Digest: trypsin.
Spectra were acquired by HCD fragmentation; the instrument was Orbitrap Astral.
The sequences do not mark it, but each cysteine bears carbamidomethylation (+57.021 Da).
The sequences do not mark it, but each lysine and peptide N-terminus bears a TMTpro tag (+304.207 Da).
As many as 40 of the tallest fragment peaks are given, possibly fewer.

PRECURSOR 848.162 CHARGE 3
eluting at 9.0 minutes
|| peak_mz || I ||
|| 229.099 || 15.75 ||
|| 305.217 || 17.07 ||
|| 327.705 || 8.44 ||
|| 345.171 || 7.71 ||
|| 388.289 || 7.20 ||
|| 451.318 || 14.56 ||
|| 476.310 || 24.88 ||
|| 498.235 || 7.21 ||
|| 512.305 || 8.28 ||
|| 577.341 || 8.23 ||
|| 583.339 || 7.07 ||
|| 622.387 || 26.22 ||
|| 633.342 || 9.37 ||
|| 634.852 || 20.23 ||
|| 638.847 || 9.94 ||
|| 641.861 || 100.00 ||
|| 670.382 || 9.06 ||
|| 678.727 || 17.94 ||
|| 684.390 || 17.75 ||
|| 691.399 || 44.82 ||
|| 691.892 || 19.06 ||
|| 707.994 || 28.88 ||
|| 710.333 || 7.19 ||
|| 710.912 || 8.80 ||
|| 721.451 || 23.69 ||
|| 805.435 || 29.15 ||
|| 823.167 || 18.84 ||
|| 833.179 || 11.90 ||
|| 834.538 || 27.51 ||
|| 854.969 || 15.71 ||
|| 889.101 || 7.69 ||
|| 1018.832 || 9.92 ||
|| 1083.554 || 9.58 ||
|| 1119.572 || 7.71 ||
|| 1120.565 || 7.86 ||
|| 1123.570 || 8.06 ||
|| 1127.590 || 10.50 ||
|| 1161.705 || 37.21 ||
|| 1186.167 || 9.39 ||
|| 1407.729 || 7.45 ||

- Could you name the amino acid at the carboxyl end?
  K, lysine.

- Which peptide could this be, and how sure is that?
  VKDSEDVPMVLVGNK
How sure: almost certain

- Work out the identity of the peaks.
  451.318  y1
622.387  y3
721.451  y4
834.538  y5
1161.705  y8
476.310  b3^2
641.861  b6^2
691.399  b7^2
805.435  b9^2
854.969  b10^2
633.342  b6-17^2
229.099  PM internal
305.217  cleaved tag